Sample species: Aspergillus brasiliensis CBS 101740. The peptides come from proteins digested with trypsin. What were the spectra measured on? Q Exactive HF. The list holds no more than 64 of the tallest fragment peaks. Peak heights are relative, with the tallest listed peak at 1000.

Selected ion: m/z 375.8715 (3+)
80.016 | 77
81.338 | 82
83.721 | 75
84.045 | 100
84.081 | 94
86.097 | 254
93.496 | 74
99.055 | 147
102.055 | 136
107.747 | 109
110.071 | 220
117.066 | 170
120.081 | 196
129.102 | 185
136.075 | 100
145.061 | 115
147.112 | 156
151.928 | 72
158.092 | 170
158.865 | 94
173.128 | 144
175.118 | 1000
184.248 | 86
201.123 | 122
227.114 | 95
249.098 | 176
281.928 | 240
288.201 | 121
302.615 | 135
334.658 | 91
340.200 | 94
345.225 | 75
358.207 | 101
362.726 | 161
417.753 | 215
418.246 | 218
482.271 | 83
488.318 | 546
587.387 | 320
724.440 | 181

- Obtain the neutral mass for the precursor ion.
  Result 1124.593 Da; calc: (m/z − 1.00728) × 3.

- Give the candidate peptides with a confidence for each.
  GSEQHVSIIR
Confidence: 0.99
Also possible: none

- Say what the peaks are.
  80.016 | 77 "?"
81.338 | 82 "?"
83.721 | 75 "?"
84.045 | 100 "immonium E-H2O"
84.081 | 94 "?"
86.097 | 254 "immonium L/I"
93.496 | 74 "?"
99.055 | 147 "?"
102.055 | 136 "immonium E"
107.747 | 109 "?"
110.071 | 220 "immonium H"
117.066 | 170 "a2"
120.081 | 196 "?"
129.102 | 185 "?"
136.075 | 100 "?"
145.061 | 115 "b2"
147.112 | 156 "?"
151.928 | 72 "?"
158.092 | 170 "y1-NH3"
158.865 | 94 "?"
173.128 | 144 "int SI-CO"
175.118 | 1000 "y1"
184.248 | 86 "?"
201.123 | 122 "int SI"
227.114 | 95 "?"
249.098 | 176 "?"
281.928 | 240 "?"
288.201 | 121 "y2"
302.615 | 135 "?"
334.658 | 91 "?"
340.200 | 94 "?"
345.225 | 75 "?"
358.207 | 101 "?"
362.726 | 161 "y6++"
417.753 | 215 "y7-H2O++"
418.246 | 218 "y7-NH3++"
482.271 | 83 "y8-H2O++"
488.318 | 546 "y4"
587.387 | 320 "y5"
724.440 | 181 "y6"

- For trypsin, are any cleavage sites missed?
  None present.

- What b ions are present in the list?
  b2.

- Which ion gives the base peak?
  What appears at m/z 175.118 is y1, namely the last residue (R), charge 1+.

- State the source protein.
  14-3-3 domain-containing protein (ASPBRDRAFT_197436, A0A1L9UGE7), residues 103 to 112.